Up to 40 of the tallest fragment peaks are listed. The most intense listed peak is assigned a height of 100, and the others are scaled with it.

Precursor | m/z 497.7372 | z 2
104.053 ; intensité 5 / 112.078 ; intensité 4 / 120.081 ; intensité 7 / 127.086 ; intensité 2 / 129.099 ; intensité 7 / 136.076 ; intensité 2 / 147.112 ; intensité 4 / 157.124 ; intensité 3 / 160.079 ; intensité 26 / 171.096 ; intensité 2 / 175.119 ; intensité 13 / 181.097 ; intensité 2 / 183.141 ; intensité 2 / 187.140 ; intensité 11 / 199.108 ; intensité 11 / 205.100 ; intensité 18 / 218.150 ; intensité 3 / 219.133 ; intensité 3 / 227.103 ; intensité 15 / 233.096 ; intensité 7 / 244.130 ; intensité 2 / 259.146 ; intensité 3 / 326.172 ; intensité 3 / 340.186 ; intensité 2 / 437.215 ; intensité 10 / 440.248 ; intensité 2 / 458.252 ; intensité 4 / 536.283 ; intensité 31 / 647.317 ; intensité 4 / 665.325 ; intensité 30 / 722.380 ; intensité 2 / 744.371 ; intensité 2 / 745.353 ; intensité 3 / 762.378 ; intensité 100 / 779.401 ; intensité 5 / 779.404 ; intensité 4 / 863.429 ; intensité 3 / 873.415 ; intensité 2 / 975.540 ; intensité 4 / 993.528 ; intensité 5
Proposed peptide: MTPEVFDR (0.99)
Chemical formula: C43H67N11O14S
Intensity explained: 72%
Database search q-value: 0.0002
Peak assignments:
104.053: immonium M
120.081: immonium F
175.119: y1
181.097: internal TP-H2O
199.108: internal TP
205.100: a2
227.103: internal PE
233.096: b2
326.172: internal PEV
437.215: y3
536.283: y4
647.317: y5-H2O
665.325: y5
744.371: y6-H2O
745.353: y6-NH3
762.378: y6
863.429: y7

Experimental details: Cleaved with trypsin.